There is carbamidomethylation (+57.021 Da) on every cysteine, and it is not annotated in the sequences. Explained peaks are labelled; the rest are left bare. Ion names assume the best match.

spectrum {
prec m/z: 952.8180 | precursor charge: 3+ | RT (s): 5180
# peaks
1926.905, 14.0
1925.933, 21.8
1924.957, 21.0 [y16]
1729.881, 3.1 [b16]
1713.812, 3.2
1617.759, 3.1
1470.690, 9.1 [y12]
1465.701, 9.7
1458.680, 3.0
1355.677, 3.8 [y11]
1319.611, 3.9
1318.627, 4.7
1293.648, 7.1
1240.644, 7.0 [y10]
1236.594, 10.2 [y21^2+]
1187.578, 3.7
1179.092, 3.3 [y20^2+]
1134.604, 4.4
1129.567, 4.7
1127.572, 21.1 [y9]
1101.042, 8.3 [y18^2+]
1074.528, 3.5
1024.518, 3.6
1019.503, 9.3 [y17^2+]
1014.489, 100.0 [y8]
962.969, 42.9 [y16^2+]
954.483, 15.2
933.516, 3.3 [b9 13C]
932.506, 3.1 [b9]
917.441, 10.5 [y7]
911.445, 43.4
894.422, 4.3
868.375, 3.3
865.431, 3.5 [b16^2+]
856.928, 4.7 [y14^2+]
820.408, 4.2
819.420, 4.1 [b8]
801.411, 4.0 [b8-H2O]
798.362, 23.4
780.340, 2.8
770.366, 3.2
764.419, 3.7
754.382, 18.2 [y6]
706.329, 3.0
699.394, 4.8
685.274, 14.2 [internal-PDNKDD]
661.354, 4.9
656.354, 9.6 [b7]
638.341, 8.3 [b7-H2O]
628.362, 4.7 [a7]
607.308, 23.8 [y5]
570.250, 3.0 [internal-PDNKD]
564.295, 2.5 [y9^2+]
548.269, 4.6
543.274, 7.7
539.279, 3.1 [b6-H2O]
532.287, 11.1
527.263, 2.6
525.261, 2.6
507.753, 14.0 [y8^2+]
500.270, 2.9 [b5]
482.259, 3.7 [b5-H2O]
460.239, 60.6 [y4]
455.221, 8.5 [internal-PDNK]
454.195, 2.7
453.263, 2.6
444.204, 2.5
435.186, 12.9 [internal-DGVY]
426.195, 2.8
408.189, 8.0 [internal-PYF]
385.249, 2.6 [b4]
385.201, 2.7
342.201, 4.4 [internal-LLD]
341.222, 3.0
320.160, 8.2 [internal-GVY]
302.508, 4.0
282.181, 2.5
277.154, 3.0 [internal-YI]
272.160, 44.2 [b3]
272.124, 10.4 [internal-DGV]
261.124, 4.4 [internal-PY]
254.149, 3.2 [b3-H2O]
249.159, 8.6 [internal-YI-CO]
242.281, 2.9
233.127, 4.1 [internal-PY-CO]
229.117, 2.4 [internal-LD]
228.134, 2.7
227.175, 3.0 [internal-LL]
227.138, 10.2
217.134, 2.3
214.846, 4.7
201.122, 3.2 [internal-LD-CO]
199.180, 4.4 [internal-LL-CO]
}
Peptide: SALLDGVYIPDNKDDILPYFFPSEK (prob. 99%)
Modified residues: none
Theoretical neutral mass: 2855.4269 Da
Mass error: +1.8 ppm
Bonds covered: 16 of 24
Order taken from the database: S1-L3, G6-V7, P10-D11, N12-K13, P22-K25

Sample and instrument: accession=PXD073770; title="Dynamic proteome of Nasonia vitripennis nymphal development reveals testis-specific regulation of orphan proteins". Organism(s): Nasonia vitripennis. Cleavage enzyme: trypsin. Measured on Q Exactive HF.